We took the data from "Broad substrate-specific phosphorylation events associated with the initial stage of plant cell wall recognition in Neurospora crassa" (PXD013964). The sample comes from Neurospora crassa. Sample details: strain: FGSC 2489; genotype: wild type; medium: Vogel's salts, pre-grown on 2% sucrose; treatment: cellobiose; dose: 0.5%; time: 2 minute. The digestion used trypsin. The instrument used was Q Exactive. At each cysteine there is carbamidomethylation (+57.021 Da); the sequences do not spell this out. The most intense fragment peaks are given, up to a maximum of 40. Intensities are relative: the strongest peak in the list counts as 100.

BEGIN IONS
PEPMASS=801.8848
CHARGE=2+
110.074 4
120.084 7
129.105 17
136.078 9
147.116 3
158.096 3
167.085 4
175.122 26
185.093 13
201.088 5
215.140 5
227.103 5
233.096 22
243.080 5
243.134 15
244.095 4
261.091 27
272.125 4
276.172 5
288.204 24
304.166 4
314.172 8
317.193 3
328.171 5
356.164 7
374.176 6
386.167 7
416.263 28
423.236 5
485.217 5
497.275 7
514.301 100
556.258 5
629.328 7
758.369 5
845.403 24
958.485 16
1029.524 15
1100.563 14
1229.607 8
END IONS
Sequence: EMIEAALSEDPEIR
Posterior probability: 0.99
Could also be: -
Modified residues: none
Theoretical neutral mass: 1601.7607 Da
Mass error: -3.5 ppm
Cleavages seen: 10 of 13
Stretches of unproven order: E1-M2, L7-S8, P11-E12
Assigned peaks: y1 175.122, y2 288.204, y4 514.301, y5 629.328, y8 958.485, y9 1029.524, y10 1100.563, y11 1229.607, b2 261.091, b3 374.176, b8 845.403, y4-NH3 497.275, b2-H2O 243.080, b3-H2O 356.164, a2 233.096, int. EA 201.088, int. IE-CO 215.140, int. PE 227.103, int. IE 243.134, int. EAA 272.125, int. IEA 314.172